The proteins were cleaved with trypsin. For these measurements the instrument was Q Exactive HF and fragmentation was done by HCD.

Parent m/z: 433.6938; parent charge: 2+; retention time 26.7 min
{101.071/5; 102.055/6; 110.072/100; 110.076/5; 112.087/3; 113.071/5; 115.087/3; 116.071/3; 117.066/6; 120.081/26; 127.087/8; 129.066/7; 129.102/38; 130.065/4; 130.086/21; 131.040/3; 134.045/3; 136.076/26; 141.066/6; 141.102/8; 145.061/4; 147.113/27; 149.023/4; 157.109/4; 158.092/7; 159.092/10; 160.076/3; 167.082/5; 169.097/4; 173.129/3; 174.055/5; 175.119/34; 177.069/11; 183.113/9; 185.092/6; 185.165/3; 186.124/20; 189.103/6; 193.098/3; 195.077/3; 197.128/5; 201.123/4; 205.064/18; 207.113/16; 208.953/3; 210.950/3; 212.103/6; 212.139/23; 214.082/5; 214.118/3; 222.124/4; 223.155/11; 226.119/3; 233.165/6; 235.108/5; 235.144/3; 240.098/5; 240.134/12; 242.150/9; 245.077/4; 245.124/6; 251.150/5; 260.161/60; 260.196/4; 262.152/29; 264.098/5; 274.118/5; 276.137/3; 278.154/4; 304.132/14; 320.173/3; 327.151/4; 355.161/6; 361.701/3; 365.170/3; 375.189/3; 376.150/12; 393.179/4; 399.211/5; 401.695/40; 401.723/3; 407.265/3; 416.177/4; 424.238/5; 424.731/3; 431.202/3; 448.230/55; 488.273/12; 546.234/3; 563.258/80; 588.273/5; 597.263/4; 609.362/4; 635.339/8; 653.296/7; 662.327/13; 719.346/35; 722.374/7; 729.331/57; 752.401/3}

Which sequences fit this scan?
M(ox)GVDWSR
Estimated confidence: 99%

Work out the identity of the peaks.
y4 563.258
y3 448.230
parent-CH4SO(2+) 401.695
y6 719.346
y1 175.119
y2 262.152
b2 205.064
b3 304.132
y5 662.327
b3-CH4SO 240.134
a2 177.069
imm(W) 159.092
y1-NH3 158.092
b2-CH4SO 141.066
b4-CH4SO 355.161
y2-NH3 245.124
y1-H2O 157.109
y4-NH3 546.234
y3-NH3 431.202
imm(R-NH3) 112.087
a3 276.137

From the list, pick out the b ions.
b2 and b3.

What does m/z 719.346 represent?
The peak at m/z 719.346 comes from y6, that is, the last 6 residues (GVDWSR), charge 1+.